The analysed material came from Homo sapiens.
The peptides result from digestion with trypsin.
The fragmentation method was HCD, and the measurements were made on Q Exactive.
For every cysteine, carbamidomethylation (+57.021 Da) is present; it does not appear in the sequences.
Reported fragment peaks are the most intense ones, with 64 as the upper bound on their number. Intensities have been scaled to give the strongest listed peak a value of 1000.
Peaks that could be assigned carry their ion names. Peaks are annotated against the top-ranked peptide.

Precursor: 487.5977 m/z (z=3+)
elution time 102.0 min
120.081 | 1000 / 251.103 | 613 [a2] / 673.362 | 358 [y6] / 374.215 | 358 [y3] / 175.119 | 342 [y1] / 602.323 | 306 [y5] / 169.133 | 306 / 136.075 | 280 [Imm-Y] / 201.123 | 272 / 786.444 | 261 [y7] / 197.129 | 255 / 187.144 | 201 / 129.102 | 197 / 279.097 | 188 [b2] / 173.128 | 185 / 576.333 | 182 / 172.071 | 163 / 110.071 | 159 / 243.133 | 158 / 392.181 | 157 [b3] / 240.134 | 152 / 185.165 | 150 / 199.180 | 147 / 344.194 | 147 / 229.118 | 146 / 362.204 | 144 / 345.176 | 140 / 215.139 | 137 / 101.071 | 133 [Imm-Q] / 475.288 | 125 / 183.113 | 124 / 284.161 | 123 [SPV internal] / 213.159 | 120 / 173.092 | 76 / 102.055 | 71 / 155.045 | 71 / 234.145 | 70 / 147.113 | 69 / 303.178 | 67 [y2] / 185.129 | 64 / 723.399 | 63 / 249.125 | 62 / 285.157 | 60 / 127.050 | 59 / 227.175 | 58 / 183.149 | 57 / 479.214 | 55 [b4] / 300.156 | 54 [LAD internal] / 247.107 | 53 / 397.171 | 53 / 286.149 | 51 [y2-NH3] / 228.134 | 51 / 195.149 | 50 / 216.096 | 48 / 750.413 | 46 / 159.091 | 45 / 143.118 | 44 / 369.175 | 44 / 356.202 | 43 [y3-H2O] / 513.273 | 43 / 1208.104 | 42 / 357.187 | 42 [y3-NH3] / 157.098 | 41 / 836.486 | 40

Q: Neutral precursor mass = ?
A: Computed: 1459.771 Da. Method: (m/z − 1.00728) × 3.

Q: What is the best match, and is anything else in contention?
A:
1. DYLSPVLADLAQR - 99%

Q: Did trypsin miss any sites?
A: None.

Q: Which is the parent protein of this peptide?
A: Ribosome-releasing factor 2, mitochondrial (GFM2, Q969S9), residues 699 to 711.

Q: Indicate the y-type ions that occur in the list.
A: y1, y2, y3, y5, y6 and y7.

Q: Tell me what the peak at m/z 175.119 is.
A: At m/z 175.119 the ion is y1, which denotes the last residue (R), charge 1+.